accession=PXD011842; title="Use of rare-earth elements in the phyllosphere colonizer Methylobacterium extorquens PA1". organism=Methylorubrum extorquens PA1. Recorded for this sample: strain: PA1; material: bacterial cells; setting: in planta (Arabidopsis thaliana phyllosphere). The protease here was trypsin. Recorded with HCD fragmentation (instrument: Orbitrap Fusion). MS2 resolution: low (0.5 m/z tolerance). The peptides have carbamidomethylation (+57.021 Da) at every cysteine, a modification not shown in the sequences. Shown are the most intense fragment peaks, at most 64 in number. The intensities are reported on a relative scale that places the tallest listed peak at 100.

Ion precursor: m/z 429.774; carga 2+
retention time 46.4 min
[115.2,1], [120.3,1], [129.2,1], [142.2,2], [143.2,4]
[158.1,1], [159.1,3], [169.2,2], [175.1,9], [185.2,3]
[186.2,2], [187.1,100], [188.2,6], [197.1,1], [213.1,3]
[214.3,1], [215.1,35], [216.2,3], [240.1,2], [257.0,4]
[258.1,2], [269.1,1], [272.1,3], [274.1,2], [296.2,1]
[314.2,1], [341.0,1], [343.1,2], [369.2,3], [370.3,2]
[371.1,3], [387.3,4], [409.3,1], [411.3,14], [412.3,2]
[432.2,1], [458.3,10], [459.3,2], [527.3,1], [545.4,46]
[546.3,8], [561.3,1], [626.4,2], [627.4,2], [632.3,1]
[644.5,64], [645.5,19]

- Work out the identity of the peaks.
  y1	175.1
a2	187.1
b2	215.1
y3-H2O	369.2
y3	387.3
y4	458.3
y4 13C	459.3
y5	545.4
y5 13C	546.3
y6-H2O	626.4
y6	644.5
y6 13C	645.5

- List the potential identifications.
  TLVSAIVR
Estimated probability: 99%

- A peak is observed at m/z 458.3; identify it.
  m/z: 458.3 | Ion: y4 | Description: the last 4 residues (AIVR), charge 1+

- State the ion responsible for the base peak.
  The signal at m/z 187.1 is annotated a2: the first 2 residues (TL), charge 1+, minus CO.

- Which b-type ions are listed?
  b2.